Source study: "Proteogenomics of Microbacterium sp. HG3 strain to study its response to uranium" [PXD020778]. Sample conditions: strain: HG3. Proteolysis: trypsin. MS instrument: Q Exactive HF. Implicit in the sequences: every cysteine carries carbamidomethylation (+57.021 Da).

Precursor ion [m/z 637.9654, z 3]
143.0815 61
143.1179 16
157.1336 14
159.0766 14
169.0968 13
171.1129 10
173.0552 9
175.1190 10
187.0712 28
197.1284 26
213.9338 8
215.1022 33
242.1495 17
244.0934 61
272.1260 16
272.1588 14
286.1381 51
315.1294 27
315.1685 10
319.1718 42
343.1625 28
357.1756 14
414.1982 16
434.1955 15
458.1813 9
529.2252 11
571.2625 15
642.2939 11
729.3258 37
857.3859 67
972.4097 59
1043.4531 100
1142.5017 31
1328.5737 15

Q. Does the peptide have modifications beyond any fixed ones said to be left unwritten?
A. Nope.

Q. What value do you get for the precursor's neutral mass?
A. Taking the proton mass 1.00728 off the m/z and then multiplying by 3 gives 1910.874 Da.

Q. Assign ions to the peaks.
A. y1+ = 175.1190 | y3+ = 319.1718 | y4+ = 434.1955 | y5+ = 571.2625 | y6+ = 642.2939 | y7+ = 729.3258 | y9+ = 857.3859 | y10+ = 972.4097 | y11+ = 1043.4531 | y14+ = 1328.5737 | b2+ = 143.0815 | b3+ = 242.1495 | b4+ = 357.1756 | b5+ = 414.1982 | AV-CO internal = 143.1179 | AS internal = 159.0766 | AV internal = 171.1129 | DG internal = 173.0552 | DA internal = 187.0712 | VD internal = 215.1022 | DGA internal = 244.0934 | VDG internal = 272.1260 | AVD internal = 286.1381 | ADGA internal = 315.1294 | AVDG internal = 343.1625

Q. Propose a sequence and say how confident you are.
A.
1. AAVDGAVDAVADGASAHDSGR 0.99

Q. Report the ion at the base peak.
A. The peak at m/z 1043.4531 comes from y11+, that is, the last 11 residues (ADGASAHDSGR), charge 1+.

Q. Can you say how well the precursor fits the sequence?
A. With a calculated m/z of 637.9646, the error comes to +1.3 ppm.

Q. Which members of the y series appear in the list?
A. y1, y3, y4, y5, y6, y7, y9, y10, y11 and y14.

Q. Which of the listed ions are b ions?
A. b2, b3, b4 and b5.